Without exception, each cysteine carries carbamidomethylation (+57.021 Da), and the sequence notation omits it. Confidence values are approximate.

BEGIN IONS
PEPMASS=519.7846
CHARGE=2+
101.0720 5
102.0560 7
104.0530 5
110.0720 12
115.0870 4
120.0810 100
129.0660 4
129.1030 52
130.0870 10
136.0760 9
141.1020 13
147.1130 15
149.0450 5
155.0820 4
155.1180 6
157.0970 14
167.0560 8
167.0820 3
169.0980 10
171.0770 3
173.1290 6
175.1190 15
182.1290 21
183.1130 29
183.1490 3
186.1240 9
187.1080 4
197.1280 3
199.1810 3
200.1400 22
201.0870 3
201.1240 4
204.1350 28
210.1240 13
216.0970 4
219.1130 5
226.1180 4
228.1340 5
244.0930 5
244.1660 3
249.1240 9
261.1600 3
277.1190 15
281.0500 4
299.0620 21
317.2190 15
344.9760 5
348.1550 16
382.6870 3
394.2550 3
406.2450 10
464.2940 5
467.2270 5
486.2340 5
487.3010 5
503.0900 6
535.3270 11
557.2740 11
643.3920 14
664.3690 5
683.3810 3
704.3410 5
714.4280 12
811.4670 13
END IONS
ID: QVFEAFLGK
Estimated probability: 99%
Chemical formula: C50H75N11O13
Precursor error: +0.1 ppm
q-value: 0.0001
Protein match: Farnesyl pyrophosphate synthase (fpp, Q92250)
Order not shown by the fragments: Q1-V2
Peak assignments: 101.0720 a1, 102.0560 imm E, 120.0810 imm F, 129.1030 y1-H2O, 130.0870 y1-NH3, 147.1130 y1, 186.1240 y2-H2O, 187.1080 y2-NH3, 200.1400 a2, 204.1350 y2, 210.1240 b2-H2O, 228.1340 b2, 317.2190 y3, 348.1550 FEA internal, 464.2940 y4, 486.2340 b4-H2O, 535.3270 y5, 557.2740 b5-H2O, 664.3690 y6, 704.3410 b6-H2O

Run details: The sample was obtained from Neurospora crassa. Digestion of the proteins employed trypsin. The instrument was Q Exactive.